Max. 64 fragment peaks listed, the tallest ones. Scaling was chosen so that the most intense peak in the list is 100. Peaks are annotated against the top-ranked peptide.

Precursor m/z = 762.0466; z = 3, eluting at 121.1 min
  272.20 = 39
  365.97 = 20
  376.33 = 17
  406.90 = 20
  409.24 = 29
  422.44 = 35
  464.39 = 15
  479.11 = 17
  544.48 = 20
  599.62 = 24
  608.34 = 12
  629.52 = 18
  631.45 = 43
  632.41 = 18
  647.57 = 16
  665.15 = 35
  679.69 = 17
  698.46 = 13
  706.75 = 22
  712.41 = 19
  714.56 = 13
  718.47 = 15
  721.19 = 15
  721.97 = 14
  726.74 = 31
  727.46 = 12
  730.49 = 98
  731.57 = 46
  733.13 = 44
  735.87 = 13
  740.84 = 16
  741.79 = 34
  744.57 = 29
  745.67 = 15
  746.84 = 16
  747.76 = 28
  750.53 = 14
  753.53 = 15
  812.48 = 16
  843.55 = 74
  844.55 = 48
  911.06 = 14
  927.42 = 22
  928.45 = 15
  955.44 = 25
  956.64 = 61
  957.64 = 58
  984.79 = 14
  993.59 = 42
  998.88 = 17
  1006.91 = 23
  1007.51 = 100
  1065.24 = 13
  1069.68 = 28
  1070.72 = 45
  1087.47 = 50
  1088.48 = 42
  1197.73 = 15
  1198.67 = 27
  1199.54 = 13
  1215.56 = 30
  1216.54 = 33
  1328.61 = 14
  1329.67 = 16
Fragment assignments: y2 = 272.20 | y3 = 409.24 | y6 = 812.48 | y6²⁺ = 406.90 | y7 = 927.42 | y7²⁺ = 464.39 | y8 = 1087.47 | y8²⁺ = 544.48 | y9 = 1215.56 | y9²⁺ = 608.34 | y10 = 1328.61 | y10²⁺ = 665.15 | b3 = 631.45 | b4 = 730.49 | b5 = 843.55 | b5²⁺ = 422.44 | b6 = 956.64 | b7 = 1069.68 | b8 = 1197.73 | b8²⁺ = 599.62 | b9²⁺ = 679.69 | b14²⁺ = 1006.91 | b4-H2O or y11-H2O²⁺ = 712.41 | b3 iso1 = 632.41 | b4 iso1 = 731.57 | b5 iso1 = 844.55 | y7 iso1 = 928.45 | y8 iso1 = 1088.48
Hits:
1. [TMT6plex]-C[Carbamidomethyl]LQVLLLQC[Carbamidomethyl]DC[Carbamidomethyl]QDHPR 0.99
Calculated mass: 2283.1125 Da
Precursor mass error: +2.4 ppm
Intensity explained: 51%
Backbone bonds with an ion: 10 of 15
Taxon: Homo sapiens
Order not shown by the fragments: C1-Q3, C11-D13, P15-R16

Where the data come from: Species: Homo sapiens. Sample conditions: run type: fraction series; strain: Jurkat; material: cells; health: T-cell acute lymphoblastic leukemia cell line; time: 4 hours; tmt channels: vehicle (DMSO) x3, ALV1 1 µM, ALV2 1 µM; fraction: 14. Enzyme: trypsin. Instrument = Orbitrap Fusion Lumos; fragmentation = CID. Fragment m/z values are accurate only to about 0.5.